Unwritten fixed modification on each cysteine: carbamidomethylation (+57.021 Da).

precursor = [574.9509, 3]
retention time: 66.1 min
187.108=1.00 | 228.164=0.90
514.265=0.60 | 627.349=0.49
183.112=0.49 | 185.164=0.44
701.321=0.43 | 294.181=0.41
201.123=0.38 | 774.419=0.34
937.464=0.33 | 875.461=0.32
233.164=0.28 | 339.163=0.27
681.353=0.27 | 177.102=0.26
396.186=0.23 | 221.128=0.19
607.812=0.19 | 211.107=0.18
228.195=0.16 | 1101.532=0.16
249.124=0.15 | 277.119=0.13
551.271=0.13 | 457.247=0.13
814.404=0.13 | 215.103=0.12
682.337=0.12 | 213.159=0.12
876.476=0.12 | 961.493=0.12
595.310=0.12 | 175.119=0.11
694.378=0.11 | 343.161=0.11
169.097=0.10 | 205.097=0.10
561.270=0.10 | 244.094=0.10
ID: EVQGFESATFLGYFK (99%)
Molecular formula: C82H115N17O24; Calculated monoisotopic mass: 1721.8301 Da; Explained intensity: 35%; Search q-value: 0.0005
Marked peaks:
187.108=1.00 = ? | 228.164=0.90 = ?
514.265=0.60 = y4 | 627.349=0.49 = y5
183.112=0.49 = ? | 185.164=0.44 = ?
701.321=0.43 = ? | 294.181=0.41 = y2
201.123=0.38 = a2 | 774.419=0.34 = y6
937.464=0.33 = ? | 875.461=0.32 = y7
233.164=0.28 = ? | 339.163=0.27 = b3-H2O
681.353=0.27 = ? | 177.102=0.26 = ?
396.186=0.23 = b4-H2O | 221.128=0.19 = ?
607.812=0.19 = ? | 211.107=0.18 = b2-H2O
228.195=0.16 = ? | 1101.532=0.16 = ?
249.124=0.15 = y4-NH3^2 | 277.119=0.13 = ?
551.271=0.13 = ? | 457.247=0.13 = y3
814.404=0.13 = ? | 215.103=0.12 = ?
682.337=0.12 = ? | 213.159=0.12 = ?
876.476=0.12 = ? | 961.493=0.12 = ?
595.310=0.12 = ? | 175.119=0.11 = ?
694.378=0.11 = ? | 343.161=0.11 = ?
169.097=0.10 = ? | 205.097=0.10 = ?
561.270=0.10 = b5 | 244.094=0.10 = ?

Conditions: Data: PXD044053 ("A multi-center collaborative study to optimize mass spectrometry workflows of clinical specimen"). The sample was prepared from Homo sapiens. The proteins were cleaved with trypsin. Peptide fragmentation: HCD.